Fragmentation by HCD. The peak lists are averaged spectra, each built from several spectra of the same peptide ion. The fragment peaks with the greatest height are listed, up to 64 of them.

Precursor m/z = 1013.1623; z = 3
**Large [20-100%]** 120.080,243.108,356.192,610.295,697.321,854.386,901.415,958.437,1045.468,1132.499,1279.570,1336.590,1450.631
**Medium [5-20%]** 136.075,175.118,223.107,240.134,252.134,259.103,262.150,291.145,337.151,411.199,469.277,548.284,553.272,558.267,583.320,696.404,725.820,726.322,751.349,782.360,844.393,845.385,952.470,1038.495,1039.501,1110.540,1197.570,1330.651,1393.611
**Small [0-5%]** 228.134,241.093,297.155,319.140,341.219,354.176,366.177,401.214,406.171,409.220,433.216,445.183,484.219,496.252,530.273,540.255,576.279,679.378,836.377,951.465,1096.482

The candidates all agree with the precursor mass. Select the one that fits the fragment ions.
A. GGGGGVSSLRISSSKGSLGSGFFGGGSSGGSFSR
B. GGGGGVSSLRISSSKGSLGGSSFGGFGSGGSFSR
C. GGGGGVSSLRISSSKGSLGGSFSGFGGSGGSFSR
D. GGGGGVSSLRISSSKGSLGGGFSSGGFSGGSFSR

GGGGGVSSLRISSSKGSLGGGFSSGGFSGGSFSR, choice D. Matched b and y ions per candidate: 12 for A, 15 for B, 14 for C and 19 for D.

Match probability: 0.99
Explained peaks:
120.080  imm. F
175.118  y1+
228.134  LGG internal
262.150  y2+
319.140  GGGF internal
409.220  y3+
496.252  y4+
553.272  y5+
610.295  y6+
697.321  y7+
725.820  y16++
726.322  y16++ isotope
782.360  y17++
844.393  y8+
845.385  y19-H2O++
854.386  y19++
901.415  y9+
958.437  y10+
1045.468  y11+
1132.499  y12+
1279.570  y13+
1336.590  y14+
1393.611  y15+
1450.631  y16+